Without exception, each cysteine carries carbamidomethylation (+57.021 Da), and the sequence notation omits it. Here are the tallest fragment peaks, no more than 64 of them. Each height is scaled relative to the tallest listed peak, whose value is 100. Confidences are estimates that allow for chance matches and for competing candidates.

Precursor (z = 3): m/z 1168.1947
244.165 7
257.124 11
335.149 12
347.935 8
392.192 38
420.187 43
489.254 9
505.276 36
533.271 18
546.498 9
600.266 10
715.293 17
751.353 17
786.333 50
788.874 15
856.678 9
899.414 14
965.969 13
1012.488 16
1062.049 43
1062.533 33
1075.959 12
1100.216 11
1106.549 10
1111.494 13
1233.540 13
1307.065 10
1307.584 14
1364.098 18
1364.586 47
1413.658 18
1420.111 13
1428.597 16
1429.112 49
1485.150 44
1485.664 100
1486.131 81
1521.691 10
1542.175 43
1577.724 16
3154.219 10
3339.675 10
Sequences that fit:
- AGAGYILEDFN[Deamidated]EAQCNTAYQCLLIADQHCR | toss-up
- AGAGYILEDFNEAQCNTAYQCLLIADQHCR at M+1 | long shot
A deamidated peptide is hard to tell from a heavier isotope of the unmodified one.
Observed mass: 3501.562 Da
Matched peaks (top candidate): 1485.664 (y24++); 786.333 (y6); 1429.112 (y23++); 1364.586 (y22++); 420.187 (b5); 1542.175 (y25++); 392.192 (a5); 505.276 (a6); 533.271 (b6); 1413.658 (y11); 715.293 (y5); 1012.488 (y8); 788.874 (y12++); 899.414 (y7); 1233.540 (y20++); 1420.111 (y23-H2O++); 1111.494 (y18++); 335.149 (y2); 1075.959 (y17++); 257.124 (b4); 600.266 (y4); 1307.065 (y21++)

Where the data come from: Organism: Homo sapiens. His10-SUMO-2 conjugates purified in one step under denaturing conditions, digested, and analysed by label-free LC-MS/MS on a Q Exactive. Proteolytic enzyme: trypsin. The experiment used HCD for fragmentation.